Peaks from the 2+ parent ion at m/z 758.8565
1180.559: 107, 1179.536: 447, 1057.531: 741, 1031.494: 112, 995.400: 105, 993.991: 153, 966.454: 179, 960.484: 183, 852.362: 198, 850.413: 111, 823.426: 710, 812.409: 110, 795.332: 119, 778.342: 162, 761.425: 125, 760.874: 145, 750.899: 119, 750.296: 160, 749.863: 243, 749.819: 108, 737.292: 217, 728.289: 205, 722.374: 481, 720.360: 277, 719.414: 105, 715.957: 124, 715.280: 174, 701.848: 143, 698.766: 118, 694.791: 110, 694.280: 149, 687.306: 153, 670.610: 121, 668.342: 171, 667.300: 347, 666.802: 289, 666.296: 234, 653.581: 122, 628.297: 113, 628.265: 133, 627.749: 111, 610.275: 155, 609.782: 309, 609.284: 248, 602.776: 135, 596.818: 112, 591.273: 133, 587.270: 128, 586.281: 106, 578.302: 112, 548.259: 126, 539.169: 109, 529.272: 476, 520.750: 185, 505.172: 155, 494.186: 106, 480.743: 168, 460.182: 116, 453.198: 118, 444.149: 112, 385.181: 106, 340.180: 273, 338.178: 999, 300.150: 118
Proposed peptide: AIDC(+57.02)PHTGIVDYR
How sure: firm
Modifications: carbamidomethylation on C4
Molecular formula: C65H101N19O21S
Error: -10.3 ppm
Bonds covered: 9 of 12
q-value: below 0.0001
Neutral mass: 1515.698 Da
Order taken from the database: A1-I2, I9-V10, Y12-R13
What each peak is: 338.178 (y2), 1057.531 (y9), 823.426 (y7), 722.374 (y6), 529.272 (y9²⁺), 1179.536 (b11), 667.300 (y11²⁺ M+1), 609.782 (y10²⁺ M+1), 666.802 (y11²⁺), 609.284 (y10²⁺), 749.863 (precursor-H2O²⁺), 666.296 (a6), 852.362 (b8), 520.750 (y9-NH3²⁺), 960.484 (y8), 480.743 (y8²⁺), 694.280 (b6), 795.332 (b7), 300.150 (b3), 453.198 (y3), 460.182 (b4)

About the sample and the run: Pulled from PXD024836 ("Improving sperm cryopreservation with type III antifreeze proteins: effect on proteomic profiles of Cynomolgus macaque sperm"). Recorded for this sample: organism: Macaca fascicularis; material: sperm. enzyme=trypsin. Recorded on timsTOF Pro.